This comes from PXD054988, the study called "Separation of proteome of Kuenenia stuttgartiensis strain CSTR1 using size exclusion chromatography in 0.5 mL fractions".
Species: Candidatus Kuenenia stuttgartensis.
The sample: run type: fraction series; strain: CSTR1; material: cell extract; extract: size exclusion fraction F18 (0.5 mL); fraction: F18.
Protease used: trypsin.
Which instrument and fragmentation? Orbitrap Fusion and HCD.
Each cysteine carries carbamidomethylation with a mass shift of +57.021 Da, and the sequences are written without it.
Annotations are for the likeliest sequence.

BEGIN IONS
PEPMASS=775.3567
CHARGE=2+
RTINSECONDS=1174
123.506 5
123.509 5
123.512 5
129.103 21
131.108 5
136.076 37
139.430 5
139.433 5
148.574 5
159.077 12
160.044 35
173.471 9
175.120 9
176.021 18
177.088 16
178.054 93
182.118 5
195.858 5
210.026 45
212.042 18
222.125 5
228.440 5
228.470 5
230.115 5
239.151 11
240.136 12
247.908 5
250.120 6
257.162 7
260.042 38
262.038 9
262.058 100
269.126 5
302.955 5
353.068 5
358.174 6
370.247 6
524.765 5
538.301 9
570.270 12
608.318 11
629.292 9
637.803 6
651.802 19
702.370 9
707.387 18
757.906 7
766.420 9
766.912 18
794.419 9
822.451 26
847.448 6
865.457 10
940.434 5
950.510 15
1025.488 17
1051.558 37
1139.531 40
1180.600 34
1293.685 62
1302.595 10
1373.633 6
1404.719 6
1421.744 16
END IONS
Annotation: 1139.531 is b12, 136.076 is Y immonium, 651.802 is b13(2+), 707.387 is b8, 1025.488 is b11, 177.088 is y2, 570.270 is b12(2+), 159.077 is y2-H2O, 608.318 is b7, 865.457 is b10, 1302.595 is b13, 794.419 is b9, 766.420 is a9, 1373.633 is b14, 847.448 is b10-H2O, 358.174 is b5, 269.126 is b4-H2O, 230.115 is y3-H2O
Peptide: AGASAIHVSACNYASA
Conf.: 99%
Mods: only the fixed ones
Chemical formula: C64H100N20O23S
Theoretical neutral mass: 1548.6991 Da
Matched intensity: 24%
Cleavages seen: 9 of 15